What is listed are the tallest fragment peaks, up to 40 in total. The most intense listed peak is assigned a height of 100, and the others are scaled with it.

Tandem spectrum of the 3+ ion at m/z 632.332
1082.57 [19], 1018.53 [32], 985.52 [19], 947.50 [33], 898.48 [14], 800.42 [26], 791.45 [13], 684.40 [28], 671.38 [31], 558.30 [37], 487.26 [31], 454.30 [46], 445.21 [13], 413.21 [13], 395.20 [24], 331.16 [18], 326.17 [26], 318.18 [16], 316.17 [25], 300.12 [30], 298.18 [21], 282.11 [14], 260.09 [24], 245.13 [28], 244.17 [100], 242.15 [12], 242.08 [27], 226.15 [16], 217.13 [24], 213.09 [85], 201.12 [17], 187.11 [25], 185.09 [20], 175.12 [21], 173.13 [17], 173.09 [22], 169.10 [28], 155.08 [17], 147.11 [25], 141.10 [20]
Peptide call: EAPDISVTPSDVTEPLPK [0.90]
PTMs: none | Elemental formula: C83H135N19O31 | Monoisotopic mass: 1893.9571 Da | Intensity explained: 37% | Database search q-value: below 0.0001 | Protein match: Microtubule-associated protein (MAP2, A0ABI7YUH5) | Protein positions: 1380-1397 | Taxon: Felis catus | Neutral mass: 1893.974 Da
Annotated peaks:
| m/z | ion |
|---|---|
| 147.11 | y1+ |
| 173.09 | a2+ |
| 226.15 | y2-H2O+ |
| 244.17 | y2+ |
| 282.11 | internal-PSD-H2O |
| 298.18 | internal-VTP |
| 300.12 | internal-PSD |
| 326.17 | internal-PDI |
| 413.21 | internal-PDIS |
| 454.30 | y4+ |
| 684.40 | y6+ |
| 898.48 | y8+ |
| 985.52 | y9+ |
| 1082.57 | y10+ |

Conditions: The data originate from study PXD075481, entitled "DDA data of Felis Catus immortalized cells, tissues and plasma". Sample source (organism): Felis catus. Resource study building a PeptideAtlas of the domestic cat proteome from immortalized feline cell lines, several tissues and serum using DDA proteomics. Tissues come from a single healthy cat, acquired as technical replicate runs; the aim is identification coverage, not comparison between groups. Sample conditions: material: brain tissue; health: healthy. The peptides result from digestion with trypsin. Instrument used: Q Exactive HF. Fragmentation used: HCD.